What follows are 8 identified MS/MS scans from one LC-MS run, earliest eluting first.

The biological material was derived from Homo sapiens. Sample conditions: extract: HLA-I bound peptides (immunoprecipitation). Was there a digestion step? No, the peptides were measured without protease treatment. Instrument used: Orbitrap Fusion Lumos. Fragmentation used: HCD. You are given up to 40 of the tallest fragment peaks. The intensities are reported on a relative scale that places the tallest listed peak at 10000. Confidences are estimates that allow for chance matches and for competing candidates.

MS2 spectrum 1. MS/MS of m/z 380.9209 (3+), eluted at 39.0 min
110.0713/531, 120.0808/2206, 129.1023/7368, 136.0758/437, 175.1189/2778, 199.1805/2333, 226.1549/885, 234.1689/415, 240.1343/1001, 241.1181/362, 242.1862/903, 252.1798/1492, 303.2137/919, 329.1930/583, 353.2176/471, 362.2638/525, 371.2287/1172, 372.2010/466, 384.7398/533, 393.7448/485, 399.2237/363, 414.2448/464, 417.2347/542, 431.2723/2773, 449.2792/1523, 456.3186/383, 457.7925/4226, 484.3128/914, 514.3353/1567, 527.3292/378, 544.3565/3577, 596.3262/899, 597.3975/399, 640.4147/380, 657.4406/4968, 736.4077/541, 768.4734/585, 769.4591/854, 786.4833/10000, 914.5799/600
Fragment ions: 175.1189: y1; 303.2137: y2; 431.2723: y3; 544.3565: y4; 657.4406: y5; 786.4833: y6; 393.7448: y6++; 914.5799: y7; 457.7925: y7++; 514.3353: y8++; 484.3128: b4; 597.3975: b5; 414.2448: y3-NH3; 527.3292: y4-NH3; 640.4147: y5-NH3; 768.4734: y6-H2O; 769.4591: y6-NH3; 384.7398: y6-H2O++; 449.2792: y7-NH3++; 199.1805: a2; 456.3186: a4; 242.1862: int. LK; 353.2176: int. LKE-H2O; 371.2287: int. LKE
Peptide: ILKEILQKR (prob. 0.99)
Bonds covered: 8 of 8; Precursor neutral mass: 1139.741 Da; Order taken from the database: none

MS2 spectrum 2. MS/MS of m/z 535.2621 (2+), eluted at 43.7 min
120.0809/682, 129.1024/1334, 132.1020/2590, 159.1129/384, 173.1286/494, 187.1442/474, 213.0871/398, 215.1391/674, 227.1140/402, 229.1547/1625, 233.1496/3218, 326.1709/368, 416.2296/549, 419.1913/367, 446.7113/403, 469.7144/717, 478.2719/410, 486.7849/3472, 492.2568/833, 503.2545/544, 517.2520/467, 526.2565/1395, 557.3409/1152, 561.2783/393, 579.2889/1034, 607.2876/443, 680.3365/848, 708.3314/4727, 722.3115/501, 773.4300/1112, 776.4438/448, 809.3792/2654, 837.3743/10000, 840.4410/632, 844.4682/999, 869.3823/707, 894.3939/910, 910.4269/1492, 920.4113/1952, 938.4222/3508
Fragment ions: 132.1020: y1; 233.1496: y2; 492.2568: b4; 579.2889: b5; 708.3314: b6; 837.3743: b7; 419.1913: b7++; 938.4222: b8; 469.7144: b8++; 215.1391: y2-H2O; 227.1140: b2-NH3; 561.2783: b5-H2O; 920.4113: b8-H2O; 680.3365: a6; 809.3792: a7; 910.4269: a8; 526.2565: prec-H2O++; 120.0809: immonium F
Peptide: SRFTSEETL (prob. 0.99)
Bonds covered: 5 of 8; Precursor neutral mass: 1068.510 Da; Order taken from the database: S1-T4

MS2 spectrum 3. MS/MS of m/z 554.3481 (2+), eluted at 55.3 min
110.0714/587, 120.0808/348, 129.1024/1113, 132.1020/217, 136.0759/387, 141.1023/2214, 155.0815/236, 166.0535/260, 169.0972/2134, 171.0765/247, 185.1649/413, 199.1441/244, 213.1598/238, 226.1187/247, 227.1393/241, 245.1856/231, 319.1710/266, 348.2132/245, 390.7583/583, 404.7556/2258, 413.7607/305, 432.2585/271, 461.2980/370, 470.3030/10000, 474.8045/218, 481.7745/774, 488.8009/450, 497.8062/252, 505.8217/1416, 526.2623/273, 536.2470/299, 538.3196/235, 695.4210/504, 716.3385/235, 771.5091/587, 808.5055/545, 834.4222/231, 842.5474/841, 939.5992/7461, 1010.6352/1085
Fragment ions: 132.1020: y1; 245.1856: y2; 771.5091: y6; 842.5474: y7; 939.5992: y8; 470.3030: y8++; 1010.6352: y9; 505.8217: y9++; 169.0972: b2; 432.2585: b8++; 488.8009: b9++; 461.2980: y8-H2O++; 141.1023: a2; 695.4210: int. PAIRKE
Peptide: PAPAIRKEIL (prob. 0.99)
Bonds covered: 6 of 9; Precursor neutral mass: 1106.682 Da; Order taken from the database: I5-E8

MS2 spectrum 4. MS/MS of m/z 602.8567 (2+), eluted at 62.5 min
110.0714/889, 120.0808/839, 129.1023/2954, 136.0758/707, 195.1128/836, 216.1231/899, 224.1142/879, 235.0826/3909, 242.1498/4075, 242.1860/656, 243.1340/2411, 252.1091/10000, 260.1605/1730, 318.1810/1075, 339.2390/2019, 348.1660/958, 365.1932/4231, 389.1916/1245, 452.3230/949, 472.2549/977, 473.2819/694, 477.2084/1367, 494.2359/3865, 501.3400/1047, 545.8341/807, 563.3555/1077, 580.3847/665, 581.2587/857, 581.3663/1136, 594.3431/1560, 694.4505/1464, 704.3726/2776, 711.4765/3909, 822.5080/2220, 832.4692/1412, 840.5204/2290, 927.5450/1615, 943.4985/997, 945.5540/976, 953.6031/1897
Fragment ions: 260.1605: y2; 501.3400: y4; 711.4765: y6; 840.5204: y7; 953.6031: y8; 545.8341: y9++; 252.1091: b2; 365.1932: b3; 494.2359: b4; 704.3726: b6; 832.4692: b7; 945.5540: b8; 473.2819: b8++; 242.1498: y2-H2O; 243.1340: y2-NH3; 694.4505: y6-NH3; 822.5080: y7-H2O; 235.0826: b2-NH3; 348.1660: b3-NH3; 477.2084: b4-NH3; 927.5450: b8-H2O; 224.1142: a2; 594.3431: prec-NH3++; 242.1860: int. LK; 339.2390: int. PLK; 452.3230: int. PLKI; 580.3847: int. PLKIQ; 110.0714: immonium H
Peptide: NHIEPLKIQL (prob. 0.99)
Bonds covered: 7 of 9; Precursor neutral mass: 1203.699 Da; Order taken from the database: P5-L6, Q9-L10

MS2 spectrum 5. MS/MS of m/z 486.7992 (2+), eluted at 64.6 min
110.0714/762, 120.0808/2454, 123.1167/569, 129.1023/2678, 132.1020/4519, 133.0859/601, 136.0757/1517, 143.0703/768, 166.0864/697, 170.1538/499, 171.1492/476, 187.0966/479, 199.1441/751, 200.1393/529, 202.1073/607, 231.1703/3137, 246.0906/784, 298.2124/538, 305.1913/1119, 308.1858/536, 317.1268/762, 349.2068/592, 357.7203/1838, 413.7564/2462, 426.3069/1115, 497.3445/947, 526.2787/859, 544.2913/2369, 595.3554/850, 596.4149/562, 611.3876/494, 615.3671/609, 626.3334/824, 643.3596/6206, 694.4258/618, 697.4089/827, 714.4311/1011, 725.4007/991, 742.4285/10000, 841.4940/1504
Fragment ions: 132.1020: y1; 231.1703: y2; 246.0906: b2; 317.1268: b3; 544.2913: b5; 643.3596: b6; 742.4285: b7; 841.4940: b8; 526.2787: b5-H2O; 626.3334: b6-NH3; 725.4007: b7-NH3; 615.3671: a6; 714.4311: a7; 171.1492: int. VV-CO; 199.1441: int. VV; 200.1393: int. AK; 298.2124: int. VVV; 426.3069: int. KVVV
Peptide: MNAKVVVVL (prob. 0.99)
Bonds covered: 6 of 8; Precursor neutral mass: 971.584 Da; Order taken from the database: M1-N2, K4-V5

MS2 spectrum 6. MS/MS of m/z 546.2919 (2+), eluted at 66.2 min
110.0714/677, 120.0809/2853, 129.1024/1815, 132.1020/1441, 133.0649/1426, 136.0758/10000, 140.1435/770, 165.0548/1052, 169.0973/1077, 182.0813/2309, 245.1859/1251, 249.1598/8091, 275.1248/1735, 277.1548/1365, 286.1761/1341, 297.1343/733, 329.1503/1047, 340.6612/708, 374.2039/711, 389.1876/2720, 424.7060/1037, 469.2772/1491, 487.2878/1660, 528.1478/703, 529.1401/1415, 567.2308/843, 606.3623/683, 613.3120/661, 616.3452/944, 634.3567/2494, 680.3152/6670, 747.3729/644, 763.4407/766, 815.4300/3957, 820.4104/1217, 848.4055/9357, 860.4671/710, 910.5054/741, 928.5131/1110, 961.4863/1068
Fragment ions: 182.0813: y1; 329.1503: y2; 815.4300: y7; 928.5131: y8; 277.1548: b2; 763.4407: b7; 910.5054: b8; 249.1598: a2; 374.2039: int. GSKT; 120.0809: immonium F; 136.0758: immonium Y
Peptide: YLGSKTLFY (prob. 0.99)
Bonds covered: 4 of 8; Precursor neutral mass: 1090.569 Da; Order taken from the database: G3-L7
Probably mixed in: HHYELPAIL (2+, m/z 546.80): 132.1020: y1; 245.1859: y2; 275.1248: b2; 567.2308: b4; 680.3152: b5; 848.4055: b7; 961.4863: b8

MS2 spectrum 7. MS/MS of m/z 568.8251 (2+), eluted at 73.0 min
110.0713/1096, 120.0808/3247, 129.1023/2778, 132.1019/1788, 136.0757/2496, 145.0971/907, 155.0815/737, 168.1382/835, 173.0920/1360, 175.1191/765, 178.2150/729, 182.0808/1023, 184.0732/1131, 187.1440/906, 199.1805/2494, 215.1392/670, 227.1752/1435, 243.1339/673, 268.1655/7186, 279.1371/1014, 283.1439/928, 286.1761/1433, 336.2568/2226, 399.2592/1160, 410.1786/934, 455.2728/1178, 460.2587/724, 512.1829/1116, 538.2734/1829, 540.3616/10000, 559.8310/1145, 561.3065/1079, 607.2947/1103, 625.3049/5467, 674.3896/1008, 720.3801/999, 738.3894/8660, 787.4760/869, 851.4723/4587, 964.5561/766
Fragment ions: 132.1019: y1; 279.1371: y2; 410.1786: y3; 538.2734: y4; 625.3049: y5; 738.3894: y6; 851.4723: y7; 964.5561: y8; 173.0920: b2; 286.1761: b3; 399.2592: b4; 215.1392: y2-CH4SO; 561.3065: y5-CH4SO; 607.2947: y5-H2O; 674.3896: y6-CH4SO; 720.3801: y6-H2O; 787.4760: y7-CH4SO; 155.0815: b2-H2O; 268.1655: b3-H2O; 145.0971: a2; 199.1805: int. II-CO; 227.1752: int. II; 460.2587: int. LSKM
Peptide: ATIILSKMM(ox)L (prob. 0.90); else ATIILSKM(ox)ML (prob. 0.10)
Bonds covered: 8 of 9; Precursor neutral mass: 1135.636 Da; Order taken from the database: A1-T2

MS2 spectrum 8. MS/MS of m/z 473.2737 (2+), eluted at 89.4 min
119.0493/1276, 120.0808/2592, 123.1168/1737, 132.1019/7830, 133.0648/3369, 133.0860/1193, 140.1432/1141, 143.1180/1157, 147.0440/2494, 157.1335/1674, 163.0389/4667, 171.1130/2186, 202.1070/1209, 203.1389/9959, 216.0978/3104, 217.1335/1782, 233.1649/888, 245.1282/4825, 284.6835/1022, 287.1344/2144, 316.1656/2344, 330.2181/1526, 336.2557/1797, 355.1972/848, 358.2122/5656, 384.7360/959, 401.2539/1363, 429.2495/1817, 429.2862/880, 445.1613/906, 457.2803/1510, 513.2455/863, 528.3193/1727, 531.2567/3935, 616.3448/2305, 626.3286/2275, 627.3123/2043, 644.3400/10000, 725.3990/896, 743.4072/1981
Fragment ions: 132.1019: y1; 203.1389: y2; 216.0978: b2; 287.1344: b3; 531.2567: b5; 644.3400: b6; 743.4072: b7; 513.2455: b5-H2O; 626.3286: b6-H2O; 627.3123: b6-NH3; 725.3990: b7-H2O; 616.3448: a6; 143.1180: int. VA-CO; 171.1130: int. VA; 217.1335: int. PF-CO; 245.1282: int. PF; 316.1656: int. APF; 358.2122: int. PFI; 429.2495: int. APFI; 457.2803: int. PFIV; 528.3193: int. PFIVA; 120.0808: immonium F
Peptide: SQAPFIVAL (prob. 0.99)
Bonds covered: 6 of 8; Precursor neutral mass: 944.533 Da; Order taken from the database: S1-Q2, P4-F5